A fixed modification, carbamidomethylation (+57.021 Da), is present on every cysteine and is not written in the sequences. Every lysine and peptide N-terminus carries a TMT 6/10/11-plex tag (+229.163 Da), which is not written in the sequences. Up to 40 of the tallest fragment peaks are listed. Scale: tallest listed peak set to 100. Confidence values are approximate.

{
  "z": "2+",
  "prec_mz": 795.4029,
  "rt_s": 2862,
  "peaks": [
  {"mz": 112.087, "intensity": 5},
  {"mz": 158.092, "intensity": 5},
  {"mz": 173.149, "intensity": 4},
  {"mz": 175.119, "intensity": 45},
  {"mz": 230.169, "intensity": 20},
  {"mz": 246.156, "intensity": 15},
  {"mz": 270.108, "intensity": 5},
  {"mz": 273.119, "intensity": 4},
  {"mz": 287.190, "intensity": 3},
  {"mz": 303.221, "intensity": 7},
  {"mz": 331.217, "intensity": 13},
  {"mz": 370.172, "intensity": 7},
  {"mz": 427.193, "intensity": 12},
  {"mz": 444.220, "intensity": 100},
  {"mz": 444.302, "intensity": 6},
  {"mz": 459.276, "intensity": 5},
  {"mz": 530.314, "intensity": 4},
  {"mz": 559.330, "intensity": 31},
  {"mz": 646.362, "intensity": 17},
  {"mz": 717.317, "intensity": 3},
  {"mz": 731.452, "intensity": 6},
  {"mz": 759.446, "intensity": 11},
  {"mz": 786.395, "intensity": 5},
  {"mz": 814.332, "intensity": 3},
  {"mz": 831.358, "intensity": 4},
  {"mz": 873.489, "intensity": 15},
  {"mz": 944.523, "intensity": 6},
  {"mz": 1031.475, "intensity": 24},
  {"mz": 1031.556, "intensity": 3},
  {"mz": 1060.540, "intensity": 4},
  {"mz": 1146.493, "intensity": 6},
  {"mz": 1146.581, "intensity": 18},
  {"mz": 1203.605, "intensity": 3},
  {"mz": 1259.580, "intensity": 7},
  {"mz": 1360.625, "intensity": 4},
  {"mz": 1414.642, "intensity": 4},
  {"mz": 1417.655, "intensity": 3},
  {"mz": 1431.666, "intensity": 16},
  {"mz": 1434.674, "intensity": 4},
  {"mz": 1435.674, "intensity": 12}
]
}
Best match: TLDSINASDGPDR
ID confidence: near certain
Mods: only the fixed ones
Calculated monoisotopic mass: 1588.7896 Da
Precursor error: +1.1 ppm
Share of listed intensity explained: 84%
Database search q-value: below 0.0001
Measured neutral mass: 1588.791 Da
Peak annotations:
immonium R-NH3: 112.087
y1-NH3: 158.092
y1: 175.119
whole tag: 230.169
internal DGP: 270.108
y2-NH3: 273.119
a1: 303.221
b1: 331.217
y3-NH3: 370.172
y4-NH3: 427.193
y4: 444.220
b2: 444.302
b3: 559.330
b4: 646.362
y7: 717.317
a5: 731.452
b5: 759.446
p-H2O++: 786.395
y8-NH3: 814.332
y8: 831.358
b6: 873.489
b7: 944.523
y10: 1031.475
b8: 1031.556
y11: 1146.493
b9: 1146.581
b10: 1203.605
y12: 1259.580

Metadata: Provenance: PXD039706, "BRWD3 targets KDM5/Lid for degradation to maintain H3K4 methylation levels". Sample organism: Drosophila melanogaster. The sample: material: embryos; time: 18-24 h after egg laying; extract: anti-HA immunoprecipitation; mixed conditions: BRWD3-HA IP and Oregon-R control IP, 3 replicates each. Enzymatic digestion was performed using trypsin. Spectra from Orbitrap Fusion, fragmentation method HCD.